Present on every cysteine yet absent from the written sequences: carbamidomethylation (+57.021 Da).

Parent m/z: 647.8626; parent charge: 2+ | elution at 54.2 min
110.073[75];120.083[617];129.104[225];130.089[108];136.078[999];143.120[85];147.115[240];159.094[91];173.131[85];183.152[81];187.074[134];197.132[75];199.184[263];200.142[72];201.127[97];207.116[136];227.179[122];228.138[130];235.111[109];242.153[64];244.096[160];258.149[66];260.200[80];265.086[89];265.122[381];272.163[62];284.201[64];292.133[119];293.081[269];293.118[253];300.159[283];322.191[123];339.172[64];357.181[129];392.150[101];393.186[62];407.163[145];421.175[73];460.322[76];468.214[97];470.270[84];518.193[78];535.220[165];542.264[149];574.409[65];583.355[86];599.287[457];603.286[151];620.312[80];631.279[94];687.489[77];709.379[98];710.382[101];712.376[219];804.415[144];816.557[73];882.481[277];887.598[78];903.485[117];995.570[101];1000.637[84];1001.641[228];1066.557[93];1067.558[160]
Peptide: GEILGLLGPN(-17.03)GSGK [70%]
Ion assignments: 129.104 (y1-H2O), 130.089 (y1-NH3), 147.115 (y1), 187.074 (b2), 272.163 (a3), 284.201 (internal-ILG), 300.159 (b3), 470.270 (b5), 542.264 (y6), 583.355 (b6), 599.287 (y7), 712.376 (y8), 882.481 (y10), 995.570 (y11)

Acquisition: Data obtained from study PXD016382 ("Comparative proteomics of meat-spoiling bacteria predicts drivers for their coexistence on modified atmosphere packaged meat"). Recorded for this sample: material: bacterial cells; medium: meat simulation medium; time: exponential growth phase. Cleavage enzyme: trypsin. Instrument: Q Exactive HF-X; fragmentation: HCD.